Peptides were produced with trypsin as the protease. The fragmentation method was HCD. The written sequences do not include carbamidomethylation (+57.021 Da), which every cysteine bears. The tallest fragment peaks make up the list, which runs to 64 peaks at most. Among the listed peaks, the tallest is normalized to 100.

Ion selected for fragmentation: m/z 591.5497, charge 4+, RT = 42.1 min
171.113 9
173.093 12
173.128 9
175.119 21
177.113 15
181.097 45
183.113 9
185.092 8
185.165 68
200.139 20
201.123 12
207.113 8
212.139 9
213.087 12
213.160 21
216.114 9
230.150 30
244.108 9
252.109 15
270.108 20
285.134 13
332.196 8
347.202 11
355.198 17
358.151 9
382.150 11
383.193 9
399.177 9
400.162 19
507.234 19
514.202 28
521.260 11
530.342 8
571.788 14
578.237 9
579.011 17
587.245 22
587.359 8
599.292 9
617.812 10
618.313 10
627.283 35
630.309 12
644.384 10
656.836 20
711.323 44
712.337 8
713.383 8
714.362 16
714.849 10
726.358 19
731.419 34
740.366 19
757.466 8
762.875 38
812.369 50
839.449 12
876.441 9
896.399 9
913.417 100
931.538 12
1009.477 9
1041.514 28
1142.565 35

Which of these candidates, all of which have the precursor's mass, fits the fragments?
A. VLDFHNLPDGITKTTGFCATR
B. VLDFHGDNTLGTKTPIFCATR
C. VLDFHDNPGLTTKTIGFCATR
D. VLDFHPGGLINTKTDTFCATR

A (VLDFHNLPDGITKTTGFCATR).

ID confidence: 99%
Annotated peaks: y1 +R (175.119); y3 +AT (347.202); y4 +C (507.234); y6 +GF (711.323); y7 +T (812.369); y8 +T (913.417); y9 +K (1041.514); y9^2+ (521.260); y10 +T (1142.565); y10^2+ (571.788); y12^2+ +GI (656.836); y14^2+ +PD (762.875); y16^2+ +NL (876.441); y17^3+ +H (630.309); b2 +VL (213.160); b6 (726.358); b7 +L (839.449); y8-17 (896.399); a2 (185.165); internal-GI (171.113); internal-AT (173.093); internal-PD-28 (185.092); internal-TK-18 (212.139); internal-PD (213.087); internal-TK (230.150); internal-HN (252.109); internal-PDG (270.108); internal-FH (285.134); internal-LPDG (383.193); internal-FHN (399.177); internal-DFH (400.162); internal-DFHN (514.202)